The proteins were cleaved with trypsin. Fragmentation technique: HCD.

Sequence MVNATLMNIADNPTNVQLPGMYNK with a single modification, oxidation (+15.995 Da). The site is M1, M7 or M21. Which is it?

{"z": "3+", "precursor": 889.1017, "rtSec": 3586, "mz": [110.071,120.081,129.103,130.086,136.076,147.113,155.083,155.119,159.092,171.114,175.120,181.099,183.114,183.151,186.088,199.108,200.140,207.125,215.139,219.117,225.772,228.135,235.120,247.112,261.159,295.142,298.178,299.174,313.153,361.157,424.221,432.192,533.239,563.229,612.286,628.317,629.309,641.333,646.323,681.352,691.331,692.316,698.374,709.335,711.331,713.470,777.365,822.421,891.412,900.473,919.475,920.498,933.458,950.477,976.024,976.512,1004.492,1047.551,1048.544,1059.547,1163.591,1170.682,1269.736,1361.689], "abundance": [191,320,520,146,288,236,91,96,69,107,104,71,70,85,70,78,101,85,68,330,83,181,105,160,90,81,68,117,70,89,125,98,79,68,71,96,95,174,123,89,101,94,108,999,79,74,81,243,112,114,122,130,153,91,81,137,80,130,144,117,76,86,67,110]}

M1 accounts for b2 at 247.112, b4 at 432.192 and b6 at 646.323, which M7 cannot do. The fragment evidence, b2 at 247.112, y6 at 709.335 and y7 at 822.421, agrees with M1 but not with M21. The modification is assigned to M1: M(ox)VNATLMNIADNPTNVQLPGMYNK.

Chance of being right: 0.99
Peak assignments:
y1-H2O: 129.103
y1-NH3: 130.086
Y immonium: 136.076
y1: 147.113
int(PG): 155.083
int(PT-CO): 171.114
int(PT-H2O): 181.099
b2-CH4SO: 183.114
int(NA): 186.088
int(PT): 199.108
int(NI-CO): 200.140
int(TL): 215.139
a2: 219.117
int(NI): 228.135
b2: 247.112
y2: 261.159
int(NPT-H2O): 295.142
int(NIA): 299.174
int(NPT): 313.153
b3: 361.157
y3: 424.221
b4: 432.192
b5: 533.239
int(PGMYN): 563.229
y5: 612.286
b6-H2O: 628.317
b6: 646.323
y12++: 681.352
y6-NH3: 692.316
y6: 709.335
b7: 777.365
y7: 822.421
b8: 891.412
y8-NH3: 933.458
y8: 950.477
b9: 1004.492
y10: 1163.591
y12: 1361.689